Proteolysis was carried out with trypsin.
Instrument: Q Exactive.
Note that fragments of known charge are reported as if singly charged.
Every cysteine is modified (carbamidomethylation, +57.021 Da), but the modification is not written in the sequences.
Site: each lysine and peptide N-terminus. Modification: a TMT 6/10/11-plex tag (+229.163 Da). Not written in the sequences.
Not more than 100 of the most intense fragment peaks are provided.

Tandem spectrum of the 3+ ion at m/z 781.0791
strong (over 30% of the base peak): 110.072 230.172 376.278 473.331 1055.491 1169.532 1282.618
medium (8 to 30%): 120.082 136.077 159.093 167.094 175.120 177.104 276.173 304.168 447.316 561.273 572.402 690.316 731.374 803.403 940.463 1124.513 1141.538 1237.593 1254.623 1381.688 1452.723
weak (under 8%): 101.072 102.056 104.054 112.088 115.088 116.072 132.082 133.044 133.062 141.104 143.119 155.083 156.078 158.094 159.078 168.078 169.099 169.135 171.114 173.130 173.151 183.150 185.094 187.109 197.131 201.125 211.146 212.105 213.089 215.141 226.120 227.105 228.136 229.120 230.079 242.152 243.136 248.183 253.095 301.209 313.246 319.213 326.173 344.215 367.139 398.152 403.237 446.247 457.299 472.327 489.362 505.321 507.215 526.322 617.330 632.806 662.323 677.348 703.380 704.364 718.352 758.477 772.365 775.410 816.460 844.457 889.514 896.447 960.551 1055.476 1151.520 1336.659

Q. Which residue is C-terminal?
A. The residue is lysine (K).

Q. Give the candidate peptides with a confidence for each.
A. TDDEIHDNIVAMWVPK
Chance of being right: 99%
Alternatives: none close

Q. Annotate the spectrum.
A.
* 102.056 = E immonium
* 104.054 = M immonium
* 110.072 = H immonium
* 143.119 = int VA-CO
* 159.093 = W immonium
* 169.135 = int VP-CO
* 171.114 = int VA
* 197.131 = int VP
* 215.141 = int EI-CO
* 228.136 = int NI
* 230.079 = int DN
* 230.172 = tag ion
* 243.136 = int EI
* 253.095 = int HD
* 367.139 = int HDN
* 376.278 = y1
* 446.247 = b2
* 473.331 = y2
* 561.273 = b3
* 572.402 = y3
* 632.806 = b9-H2O++
* 662.323 = a4
* 690.316 = b4
* 718.352 = b11-NH3++
* 758.477 = y4
* 775.410 = parent-NH3+++
* 803.403 = b5
* 889.514 = y5
* 940.463 = b6
* 960.551 = y6
* 1055.491 = b7
* 1141.538 = a8
* 1151.520 = b8-H2O
* 1169.532 = b8
* 1254.623 = a9
* 1282.618 = b9
* 1381.688 = b10
* 1452.723 = b11

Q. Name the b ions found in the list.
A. b2, b3, b4, b5, b6, b7, b8, b9, b10 and b11.